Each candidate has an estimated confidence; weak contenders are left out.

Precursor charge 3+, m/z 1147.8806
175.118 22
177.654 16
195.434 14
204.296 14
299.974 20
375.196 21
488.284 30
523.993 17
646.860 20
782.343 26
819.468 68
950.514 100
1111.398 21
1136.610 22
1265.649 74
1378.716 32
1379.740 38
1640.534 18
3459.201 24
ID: EGSEQAQKENEFQGAEAMVLESVMFAILAER
Certainty: probable
Lower-ranked matches: none found
Molecular formula: C147H233N39O52S2 | Precursor error: -0.8 ppm | Backbone bonds with an ion: 8 of 30 | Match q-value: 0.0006 | Order taken from the database: E1-V19, S22-V23, F25-I27, A29-E30
Assigned peaks:
  175.118 y1+
  375.196 y3+
  488.284 y4+
  819.468 y7+
  950.514 y8+
  1136.610 y10+
  1265.649 y11+
  1378.716 y12+

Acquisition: Sample source (organism): Homo sapiens. Sample conditions: strain: MCF7; material: whole cell lysate; extract: affinity pull-down on immobilised UNC0965 (biotinylated UNC0638). The peptides come from proteins digested with trypsin. Run on Q Exactive. Fragments with a clear isotope pattern were recalculated as singly charged ions.